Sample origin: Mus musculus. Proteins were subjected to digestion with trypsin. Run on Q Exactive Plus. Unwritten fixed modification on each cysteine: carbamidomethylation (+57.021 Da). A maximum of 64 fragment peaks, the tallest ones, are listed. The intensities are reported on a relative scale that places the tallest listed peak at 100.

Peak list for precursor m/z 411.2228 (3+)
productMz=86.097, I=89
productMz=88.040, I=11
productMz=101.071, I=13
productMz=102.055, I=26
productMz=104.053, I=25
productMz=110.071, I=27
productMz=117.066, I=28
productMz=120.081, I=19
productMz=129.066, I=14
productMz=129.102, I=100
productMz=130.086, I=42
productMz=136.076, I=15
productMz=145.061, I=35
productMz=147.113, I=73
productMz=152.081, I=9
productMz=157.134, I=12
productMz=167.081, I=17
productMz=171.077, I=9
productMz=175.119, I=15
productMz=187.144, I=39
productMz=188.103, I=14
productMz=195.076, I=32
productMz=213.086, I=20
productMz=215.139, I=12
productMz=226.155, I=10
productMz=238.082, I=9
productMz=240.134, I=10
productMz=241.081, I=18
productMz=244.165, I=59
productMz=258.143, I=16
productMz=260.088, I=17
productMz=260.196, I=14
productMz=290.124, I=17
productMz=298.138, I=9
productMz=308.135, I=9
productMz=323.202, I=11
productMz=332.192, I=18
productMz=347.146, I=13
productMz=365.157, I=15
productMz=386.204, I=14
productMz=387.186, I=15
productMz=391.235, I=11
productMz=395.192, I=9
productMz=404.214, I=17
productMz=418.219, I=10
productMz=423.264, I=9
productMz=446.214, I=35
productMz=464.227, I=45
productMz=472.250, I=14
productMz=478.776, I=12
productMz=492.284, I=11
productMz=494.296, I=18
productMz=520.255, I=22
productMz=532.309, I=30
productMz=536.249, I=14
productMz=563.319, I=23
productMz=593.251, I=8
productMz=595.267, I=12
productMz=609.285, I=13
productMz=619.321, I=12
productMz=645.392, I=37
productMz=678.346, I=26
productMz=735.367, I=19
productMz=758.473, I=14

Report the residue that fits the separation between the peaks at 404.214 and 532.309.
Measured gap 128.095 versus residue mass 128.095: a match to lysine (K).

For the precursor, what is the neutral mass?
Evaluating 3 × (m/z − 1.00728) gives 1230.647 Da.

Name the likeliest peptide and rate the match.
EENTLLKQEK
Estimated probability: 99%

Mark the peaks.
86.10 [L/I immonium], 101.07 [Q immonium], 102.06 [a1], 129.10 [y1-H2O], 130.09 [y1-NH3], 147.11 [y1], 241.08 [b2-H2O], 258.14 [y2-H2O], 323.20 [y5++], 386.20 [y3-H2O], 387.19 [y3-NH3], 404.21 [y3], 478.78 [y8-NH3++], 532.31 [y4], 645.39 [y5], 758.47 [y6]
Probably mixed in: SGDATFPK, 2+, precursor 411.70. Ions: 145.06 [b2], 244.17 [y2], 260.09 [b3], 391.24 [y3], 492.28 [y4], 563.32 [y5], 678.35 [y6], 735.37 [y7]